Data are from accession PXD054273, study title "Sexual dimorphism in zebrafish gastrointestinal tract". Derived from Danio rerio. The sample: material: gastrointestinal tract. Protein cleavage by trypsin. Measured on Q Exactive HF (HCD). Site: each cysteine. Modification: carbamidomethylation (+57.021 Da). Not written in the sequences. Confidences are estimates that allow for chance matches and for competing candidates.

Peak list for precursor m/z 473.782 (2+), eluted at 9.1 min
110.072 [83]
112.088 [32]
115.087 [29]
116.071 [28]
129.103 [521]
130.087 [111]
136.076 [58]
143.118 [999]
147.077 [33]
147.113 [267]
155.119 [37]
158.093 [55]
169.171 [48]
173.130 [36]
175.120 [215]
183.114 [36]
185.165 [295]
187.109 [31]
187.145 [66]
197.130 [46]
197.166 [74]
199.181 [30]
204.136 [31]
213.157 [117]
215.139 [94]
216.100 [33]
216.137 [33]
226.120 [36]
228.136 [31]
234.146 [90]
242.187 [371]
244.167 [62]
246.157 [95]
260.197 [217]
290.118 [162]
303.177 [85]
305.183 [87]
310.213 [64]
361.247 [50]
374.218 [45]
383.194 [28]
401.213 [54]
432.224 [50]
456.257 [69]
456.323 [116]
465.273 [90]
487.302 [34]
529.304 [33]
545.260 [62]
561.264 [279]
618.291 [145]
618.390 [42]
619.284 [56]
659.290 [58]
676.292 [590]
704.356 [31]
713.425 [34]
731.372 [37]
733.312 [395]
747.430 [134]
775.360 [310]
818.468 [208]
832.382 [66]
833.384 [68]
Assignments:
m/z 147.113: y1 +K
m/z 234.146: y2 +S
m/z 305.183: y3 +A
m/z 618.390: y6 +SLI
m/z 747.430: y7 +E
m/z 374.218: y7(2+)
m/z 818.468: y8 +A
m/z 529.304: b5
m/z 713.425: b7 +IA
m/z 129.103: y1-18
m/z 130.087: y1-17
m/z 216.137: y2-18
m/z 183.114: b2-17
m/z 465.273: parent-17(2+)
Best candidate: KAESLIASK - high
Modified residues: none
Molecular formula: C41H75N11O14
Theoretical neutral mass: 945.5495 Da
Intensity explained: 22%
Cleavages seen: 7 of 8
Order not fixed by the main ion series: S4-L5